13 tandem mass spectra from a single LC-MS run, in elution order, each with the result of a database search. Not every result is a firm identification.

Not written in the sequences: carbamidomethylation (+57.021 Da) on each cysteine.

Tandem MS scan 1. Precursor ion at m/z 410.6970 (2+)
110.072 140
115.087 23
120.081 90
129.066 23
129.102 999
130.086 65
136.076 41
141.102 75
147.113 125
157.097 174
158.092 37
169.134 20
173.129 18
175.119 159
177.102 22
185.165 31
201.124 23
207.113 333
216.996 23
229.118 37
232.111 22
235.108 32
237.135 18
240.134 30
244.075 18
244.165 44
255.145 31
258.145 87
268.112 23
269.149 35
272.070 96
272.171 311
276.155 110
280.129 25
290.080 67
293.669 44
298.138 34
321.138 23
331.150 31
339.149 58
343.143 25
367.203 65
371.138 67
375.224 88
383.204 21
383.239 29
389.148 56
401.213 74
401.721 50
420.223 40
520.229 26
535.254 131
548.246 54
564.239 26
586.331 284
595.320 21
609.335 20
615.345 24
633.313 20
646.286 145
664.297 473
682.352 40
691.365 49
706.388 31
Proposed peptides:
1. GVECVEK - 90%
PTMs: only the fixed ones
Formula: C33H57N9O13S
Explained intensity: 50%
Cleavages seen: 5 of 6
Protein's organism: Phaffia rhodozyma
Measured neutral mass: 819.379 Da
Order taken from the database: G1-V2
Labelled peaks: y1 = 147.113, y2 = 276.155, y3 = 375.224, y4 = 535.254, y5 = 664.297, b2 = 157.097, y1-NH3 = 130.086, y5-H2O = 646.286, a2 = 129.102, a3 = 258.145, internal VE-CO = 201.124, internal VE = 229.118, internal EC-H2O = 272.070, internal EC = 290.080, internal VEC-H2O = 371.138, internal VEC = 389.148

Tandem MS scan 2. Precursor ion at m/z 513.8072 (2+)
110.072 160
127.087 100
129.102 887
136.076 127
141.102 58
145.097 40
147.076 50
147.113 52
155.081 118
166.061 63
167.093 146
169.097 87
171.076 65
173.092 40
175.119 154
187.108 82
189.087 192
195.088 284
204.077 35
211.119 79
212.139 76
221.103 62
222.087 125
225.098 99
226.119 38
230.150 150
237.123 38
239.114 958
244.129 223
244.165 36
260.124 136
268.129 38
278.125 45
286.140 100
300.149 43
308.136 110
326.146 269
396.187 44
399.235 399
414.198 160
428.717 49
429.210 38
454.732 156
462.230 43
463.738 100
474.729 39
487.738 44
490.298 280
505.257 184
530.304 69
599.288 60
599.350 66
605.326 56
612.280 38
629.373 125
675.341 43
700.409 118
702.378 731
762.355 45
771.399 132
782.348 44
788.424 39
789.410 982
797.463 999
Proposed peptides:
1. TKPAVNQIR - 85%
2. another sequence or form - 15%
PTMs: none
Formula: C44H79N15O13
Explained intensity: 20%
Cleavages seen: 5 of 8
Protein's organism: Phaffia rhodozyma
Measured neutral mass: 1025.600 Da
Order taken from the database: T1-K2, N6-I8
Labelled peaks: y1 = 175.119, y4 = 530.304, y5 = 629.373, y6 = 700.409, y7 = 797.463, y7(2+) = 399.235, b2 = 230.150, b2-H2O = 212.139

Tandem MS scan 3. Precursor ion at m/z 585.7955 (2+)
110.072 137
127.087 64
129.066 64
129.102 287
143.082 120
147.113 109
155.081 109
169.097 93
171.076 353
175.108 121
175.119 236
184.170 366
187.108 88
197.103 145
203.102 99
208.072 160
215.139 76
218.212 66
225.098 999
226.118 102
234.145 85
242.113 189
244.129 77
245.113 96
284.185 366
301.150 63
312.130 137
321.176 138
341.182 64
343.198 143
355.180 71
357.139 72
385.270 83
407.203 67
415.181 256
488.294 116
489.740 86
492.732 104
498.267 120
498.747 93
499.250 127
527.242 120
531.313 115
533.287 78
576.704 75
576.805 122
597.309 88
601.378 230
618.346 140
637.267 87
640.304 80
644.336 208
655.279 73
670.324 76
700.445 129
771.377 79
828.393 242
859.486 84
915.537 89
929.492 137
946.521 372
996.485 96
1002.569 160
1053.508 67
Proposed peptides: unassigned
Measured neutral mass: 1169.576 Da
Several fragments fit a peptide of similar m/z: SHSLQSPISSK, 2+, precursor 585.81. Ions: y1 = 147.113, b2 = 225.098, y2 = 234.145, b3 = 312.130, y3 = 321.176, y5 = 531.313, y6 = 618.346, b6 = 640.304, y8 = 859.486, y9 = 946.521

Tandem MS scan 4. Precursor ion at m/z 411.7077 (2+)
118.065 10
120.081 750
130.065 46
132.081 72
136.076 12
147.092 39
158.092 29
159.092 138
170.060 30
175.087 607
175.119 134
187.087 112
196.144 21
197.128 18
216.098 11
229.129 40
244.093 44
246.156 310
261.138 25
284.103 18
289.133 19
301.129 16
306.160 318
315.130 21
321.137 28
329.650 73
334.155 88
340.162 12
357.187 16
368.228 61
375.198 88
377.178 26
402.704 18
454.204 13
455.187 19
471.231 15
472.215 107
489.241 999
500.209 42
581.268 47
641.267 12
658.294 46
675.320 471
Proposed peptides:
1. QLGFSDR - 30%
2. another sequence or form - 70%
Measured neutral mass: 821.401 Da
Labelled peaks: y1 = 175.119, y3 = 377.178, y5 = 581.268, y1-NH3 = 158.092, precursor-H2O(2+) = 402.704, imm. F = 120.081

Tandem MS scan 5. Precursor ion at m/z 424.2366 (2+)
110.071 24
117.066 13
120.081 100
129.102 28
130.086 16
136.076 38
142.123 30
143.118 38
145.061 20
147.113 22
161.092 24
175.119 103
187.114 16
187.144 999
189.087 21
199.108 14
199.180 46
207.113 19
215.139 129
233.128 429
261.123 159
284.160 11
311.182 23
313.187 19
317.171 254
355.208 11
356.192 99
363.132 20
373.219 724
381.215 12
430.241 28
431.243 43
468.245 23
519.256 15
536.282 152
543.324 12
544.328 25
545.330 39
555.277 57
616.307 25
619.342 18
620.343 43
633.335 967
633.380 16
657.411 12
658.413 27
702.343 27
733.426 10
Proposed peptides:
1. TIPYPTR - 75%
2. another sequence or form - 25%
Measured neutral mass: 846.459 Da
Labelled peaks: y1 = 175.119, y3 = 373.219, y4 = 536.282, y5 = 633.335, y5(2+) = 317.171, b2 = 215.139, y3-H2O = 355.208, y3-NH3 = 356.192, y4-NH3 = 519.256, y5-NH3 = 616.307, a2 = 187.144, internal PT = 199.108, internal PY-CO = 233.128, internal PY = 261.123, imm. Y = 136.076

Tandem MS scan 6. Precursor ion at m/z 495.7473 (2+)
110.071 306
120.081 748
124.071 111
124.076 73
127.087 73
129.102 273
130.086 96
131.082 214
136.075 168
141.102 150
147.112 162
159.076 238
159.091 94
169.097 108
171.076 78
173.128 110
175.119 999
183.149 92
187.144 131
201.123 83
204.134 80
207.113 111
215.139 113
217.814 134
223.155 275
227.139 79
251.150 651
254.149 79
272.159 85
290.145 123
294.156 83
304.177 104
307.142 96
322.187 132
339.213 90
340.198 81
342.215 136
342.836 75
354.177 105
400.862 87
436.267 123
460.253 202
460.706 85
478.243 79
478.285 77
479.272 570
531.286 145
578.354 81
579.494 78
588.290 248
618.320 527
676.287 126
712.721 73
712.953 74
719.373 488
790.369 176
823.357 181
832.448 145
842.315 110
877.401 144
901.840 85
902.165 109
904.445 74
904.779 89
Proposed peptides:
1. LSAMGPQMR - 75%
2. another sequence or form - 25%
Measured neutral mass: 989.480 Da
Labelled peaks: y1 = 175.119, y5 = 588.290, y7 = 790.369, y8 = 877.401, b2 = 201.123, b3 = 272.159, b3-H2O = 254.149, a2 = 173.128

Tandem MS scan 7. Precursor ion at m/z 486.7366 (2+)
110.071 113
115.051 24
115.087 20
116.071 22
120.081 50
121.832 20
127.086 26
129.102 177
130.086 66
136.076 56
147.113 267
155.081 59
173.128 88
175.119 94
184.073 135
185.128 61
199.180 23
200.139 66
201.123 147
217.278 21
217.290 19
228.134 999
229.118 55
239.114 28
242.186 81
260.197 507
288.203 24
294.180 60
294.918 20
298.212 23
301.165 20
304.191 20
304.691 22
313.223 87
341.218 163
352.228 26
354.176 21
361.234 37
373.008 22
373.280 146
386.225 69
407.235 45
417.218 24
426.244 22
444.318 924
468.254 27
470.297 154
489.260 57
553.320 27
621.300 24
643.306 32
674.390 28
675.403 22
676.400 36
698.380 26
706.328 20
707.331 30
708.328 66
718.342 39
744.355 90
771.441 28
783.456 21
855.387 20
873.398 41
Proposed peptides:
1. VETGYEFK - 90%
PTMs: none
Formula: C45H65N9O15
Explained intensity: 18%
Cleavages seen: 5 of 7
Protein's organism: Phaffia rhodozyma
Measured neutral mass: 971.459 Da
Order taken from the database: G4-E6
Labelled peaks: y1 = 147.113, y2 = 294.180, y5 = 643.306, y6 = 744.355, y7 = 873.398, b2 = 229.118, y1-H2O = 129.102, y1-NH3 = 130.086, y7-H2O = 855.387, a2 = 201.123, imm. F = 120.081, imm. Y = 136.076

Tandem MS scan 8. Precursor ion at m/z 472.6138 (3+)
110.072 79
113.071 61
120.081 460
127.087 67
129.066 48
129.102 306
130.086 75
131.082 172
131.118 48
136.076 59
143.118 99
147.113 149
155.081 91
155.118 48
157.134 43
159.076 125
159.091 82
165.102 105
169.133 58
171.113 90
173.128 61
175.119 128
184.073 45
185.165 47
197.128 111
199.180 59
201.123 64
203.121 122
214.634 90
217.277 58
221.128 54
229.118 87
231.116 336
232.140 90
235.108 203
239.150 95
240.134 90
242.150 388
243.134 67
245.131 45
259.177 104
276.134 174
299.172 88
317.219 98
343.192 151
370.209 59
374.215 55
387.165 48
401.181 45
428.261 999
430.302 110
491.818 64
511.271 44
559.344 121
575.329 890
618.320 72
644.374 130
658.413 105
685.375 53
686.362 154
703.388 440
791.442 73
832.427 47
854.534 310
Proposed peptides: none found
Measured neutral mass: 1414.820 Da

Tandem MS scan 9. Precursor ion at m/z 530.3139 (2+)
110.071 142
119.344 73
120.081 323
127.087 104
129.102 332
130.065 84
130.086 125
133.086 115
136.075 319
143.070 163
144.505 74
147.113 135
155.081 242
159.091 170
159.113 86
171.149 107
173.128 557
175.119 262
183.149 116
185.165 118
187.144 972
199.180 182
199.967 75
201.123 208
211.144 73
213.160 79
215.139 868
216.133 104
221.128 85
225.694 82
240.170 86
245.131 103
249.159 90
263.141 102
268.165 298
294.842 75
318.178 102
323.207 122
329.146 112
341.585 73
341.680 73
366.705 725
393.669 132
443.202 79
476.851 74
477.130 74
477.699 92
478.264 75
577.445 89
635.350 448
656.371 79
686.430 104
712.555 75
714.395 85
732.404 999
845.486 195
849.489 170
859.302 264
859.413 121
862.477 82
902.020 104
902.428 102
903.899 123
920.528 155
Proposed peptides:
1. TLLPPSYLR - 65%
2. another sequence or form - 35%
Measured neutral mass: 1058.613 Da
Labelled peaks: y1 = 175.119, y5 = 635.350, y5(2+) = 318.178, y6 = 732.404, y6(2+) = 366.705, y7 = 845.486, b2 = 215.139, y6-H2O = 714.395, a2 = 187.144, internal LP-CO = 183.149, internal LP = 211.144, imm. Y = 136.075

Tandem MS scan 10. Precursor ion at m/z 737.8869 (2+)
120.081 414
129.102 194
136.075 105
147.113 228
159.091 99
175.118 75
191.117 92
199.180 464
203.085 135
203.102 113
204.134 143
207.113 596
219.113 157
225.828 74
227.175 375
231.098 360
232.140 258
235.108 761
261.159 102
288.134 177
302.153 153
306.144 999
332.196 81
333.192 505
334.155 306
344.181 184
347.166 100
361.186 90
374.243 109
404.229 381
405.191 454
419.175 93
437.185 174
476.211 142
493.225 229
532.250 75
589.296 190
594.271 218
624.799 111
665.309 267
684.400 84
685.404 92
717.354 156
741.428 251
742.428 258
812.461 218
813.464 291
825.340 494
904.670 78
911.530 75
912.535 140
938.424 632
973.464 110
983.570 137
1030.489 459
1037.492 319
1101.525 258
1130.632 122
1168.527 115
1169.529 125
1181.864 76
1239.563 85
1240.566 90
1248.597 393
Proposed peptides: none found
Measured neutral mass: 1473.759 Da
Several fragments fit a peptide of similar m/z: SFAMVLCATSSDGK, 2+, precursor 737.34. Ions: y1 = 147.113, y2 = 204.134, b2 = 235.108, b3 = 306.144, b4 = 437.185, y5 = 493.225, y6 = 594.271, y7 = 665.309, y8 = 825.340, y9 = 938.424, y10 = 1037.492, y11 = 1168.527, y12 = 1239.563

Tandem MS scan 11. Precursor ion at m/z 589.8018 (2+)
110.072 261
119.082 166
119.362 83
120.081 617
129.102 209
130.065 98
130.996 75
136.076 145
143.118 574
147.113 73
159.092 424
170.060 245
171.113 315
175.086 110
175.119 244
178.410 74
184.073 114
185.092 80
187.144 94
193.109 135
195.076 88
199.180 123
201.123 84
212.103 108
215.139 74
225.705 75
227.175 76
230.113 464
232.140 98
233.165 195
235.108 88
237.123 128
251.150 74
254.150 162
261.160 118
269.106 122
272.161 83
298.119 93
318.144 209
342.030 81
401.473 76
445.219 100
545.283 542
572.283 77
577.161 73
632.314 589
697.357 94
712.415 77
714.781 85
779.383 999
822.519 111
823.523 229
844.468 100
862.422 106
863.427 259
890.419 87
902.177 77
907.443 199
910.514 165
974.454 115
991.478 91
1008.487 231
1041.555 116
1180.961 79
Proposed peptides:
1. GITQFSPWSR - 98%
PTMs: none
Formula: C54H79N15O15
Explained intensity: 53%
Cleavages seen: 6 of 9
Protein's organism: Phaffia rhodozyma
Measured neutral mass: 1177.589 Da
Order taken from the database: G1-I2, P7-S9
Labelled peaks: y1 = 175.119, y4 = 545.283, y5 = 632.314, y6 = 779.383, y7 = 907.443, y8 = 1008.487, b2 = 171.113, b3 = 272.161, y7-NH3 = 890.419, y7-H2O(2+) = 445.219, b3-H2O = 254.150, a2 = 143.118, internal SP = 185.092, internal IT-CO = 187.144, internal TQ-H2O = 212.103, internal IT = 215.139, internal TQ = 230.113, internal FS = 235.108, imm. F = 120.081, imm. W = 159.092

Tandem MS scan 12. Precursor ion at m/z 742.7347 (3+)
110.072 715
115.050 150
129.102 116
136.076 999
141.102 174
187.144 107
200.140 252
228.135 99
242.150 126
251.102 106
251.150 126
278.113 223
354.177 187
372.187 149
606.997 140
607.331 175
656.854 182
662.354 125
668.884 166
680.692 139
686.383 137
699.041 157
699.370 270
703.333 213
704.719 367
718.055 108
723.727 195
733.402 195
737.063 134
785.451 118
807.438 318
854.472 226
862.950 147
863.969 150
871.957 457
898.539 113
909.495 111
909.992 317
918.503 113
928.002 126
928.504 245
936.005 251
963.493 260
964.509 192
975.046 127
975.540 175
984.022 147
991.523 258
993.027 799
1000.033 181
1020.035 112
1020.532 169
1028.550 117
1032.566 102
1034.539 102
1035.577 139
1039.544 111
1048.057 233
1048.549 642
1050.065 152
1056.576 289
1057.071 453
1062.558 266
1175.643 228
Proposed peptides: unidentified
Measured neutral mass: 2225.182 Da

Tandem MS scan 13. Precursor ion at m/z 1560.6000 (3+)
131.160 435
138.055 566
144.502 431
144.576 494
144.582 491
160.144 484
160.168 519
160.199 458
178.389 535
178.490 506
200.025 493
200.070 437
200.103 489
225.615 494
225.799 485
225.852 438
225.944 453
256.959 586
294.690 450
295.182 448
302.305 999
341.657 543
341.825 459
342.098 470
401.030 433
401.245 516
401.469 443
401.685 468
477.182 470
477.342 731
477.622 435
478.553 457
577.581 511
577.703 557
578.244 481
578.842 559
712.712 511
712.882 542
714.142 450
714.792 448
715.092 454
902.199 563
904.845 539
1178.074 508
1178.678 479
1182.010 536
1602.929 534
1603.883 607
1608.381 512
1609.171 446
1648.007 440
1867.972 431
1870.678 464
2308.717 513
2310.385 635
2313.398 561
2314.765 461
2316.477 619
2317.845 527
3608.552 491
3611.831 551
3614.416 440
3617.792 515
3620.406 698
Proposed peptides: no confident match
Measured neutral mass: 4678.778 Da

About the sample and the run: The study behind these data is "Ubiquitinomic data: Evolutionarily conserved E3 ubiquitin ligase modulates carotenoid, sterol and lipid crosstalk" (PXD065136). organism=Phaffia rhodozyma. Experimental condition: strain: CBS 6938; material: cells; time: 12 h culture; extract: K-ε-GG ubiquitin remnant peptide enrichment. Protease for the digest: trypsin. Data were collected with HCD fragmentation on Q Exactive HF-X.